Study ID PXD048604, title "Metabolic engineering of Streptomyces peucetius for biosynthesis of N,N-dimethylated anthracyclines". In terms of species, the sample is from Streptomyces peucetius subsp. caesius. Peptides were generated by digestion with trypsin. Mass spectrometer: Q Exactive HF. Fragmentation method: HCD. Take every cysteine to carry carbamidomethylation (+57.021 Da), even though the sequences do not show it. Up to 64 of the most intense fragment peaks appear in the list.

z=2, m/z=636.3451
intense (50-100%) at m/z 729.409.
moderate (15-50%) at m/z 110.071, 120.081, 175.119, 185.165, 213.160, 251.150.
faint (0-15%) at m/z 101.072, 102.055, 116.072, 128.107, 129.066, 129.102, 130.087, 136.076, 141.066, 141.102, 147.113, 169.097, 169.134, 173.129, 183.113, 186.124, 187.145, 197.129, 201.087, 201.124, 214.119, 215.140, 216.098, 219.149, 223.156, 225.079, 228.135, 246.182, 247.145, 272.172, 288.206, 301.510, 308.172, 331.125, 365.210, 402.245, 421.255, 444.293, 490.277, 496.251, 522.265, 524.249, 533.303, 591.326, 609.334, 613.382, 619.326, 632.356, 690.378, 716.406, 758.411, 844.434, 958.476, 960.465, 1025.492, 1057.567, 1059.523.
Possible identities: {"VLTNDPGMGVIR": 0.99}
PTMs: none | Formula: C54H94N16O17S | Theoretical neutral mass: 1270.6704 Da | Bond coverage: 8 of 11 | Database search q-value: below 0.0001 | From protein: Urocanate hydratase (hutU, A0ABY6I677) | Location: 515-526 | Order not shown by the fragments: V1-L2, G7-M8, G9-V10
Explained peaks:
y1+ 175.12
a2+ 185.17
int LT-CO 187.15
int LT-H2O 197.13
b2+ 213.16
int LT 215.14
int TN 216.10
y2+ 288.21
y6-NH3++ 308.17
int TND 331.13
y7++ 365.21
y4+ 444.29
y6+ 632.36
y7+ 729.41
y8+ 844.43
y9+ 958.48
y10+ 1059.52